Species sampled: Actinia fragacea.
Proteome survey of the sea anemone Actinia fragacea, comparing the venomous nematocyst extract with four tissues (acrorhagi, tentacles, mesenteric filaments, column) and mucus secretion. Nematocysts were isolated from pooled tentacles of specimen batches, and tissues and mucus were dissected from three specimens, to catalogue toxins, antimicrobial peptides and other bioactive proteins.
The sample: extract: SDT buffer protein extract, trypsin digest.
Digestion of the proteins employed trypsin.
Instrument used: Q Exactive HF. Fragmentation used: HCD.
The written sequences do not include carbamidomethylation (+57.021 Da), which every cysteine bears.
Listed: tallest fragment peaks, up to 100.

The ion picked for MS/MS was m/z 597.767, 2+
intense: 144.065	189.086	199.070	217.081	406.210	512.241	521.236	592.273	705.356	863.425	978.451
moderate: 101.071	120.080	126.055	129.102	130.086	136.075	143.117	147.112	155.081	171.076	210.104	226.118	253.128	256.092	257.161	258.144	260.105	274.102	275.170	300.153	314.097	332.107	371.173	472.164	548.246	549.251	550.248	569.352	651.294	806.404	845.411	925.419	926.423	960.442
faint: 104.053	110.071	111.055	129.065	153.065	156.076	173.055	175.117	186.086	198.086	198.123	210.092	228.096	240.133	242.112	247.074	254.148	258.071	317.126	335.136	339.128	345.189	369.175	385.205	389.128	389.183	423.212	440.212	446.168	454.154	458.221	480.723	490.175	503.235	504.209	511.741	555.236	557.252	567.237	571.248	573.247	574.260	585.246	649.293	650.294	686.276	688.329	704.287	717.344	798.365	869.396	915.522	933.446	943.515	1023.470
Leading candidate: not identified
Precursor neutral mass: 1193.519 Da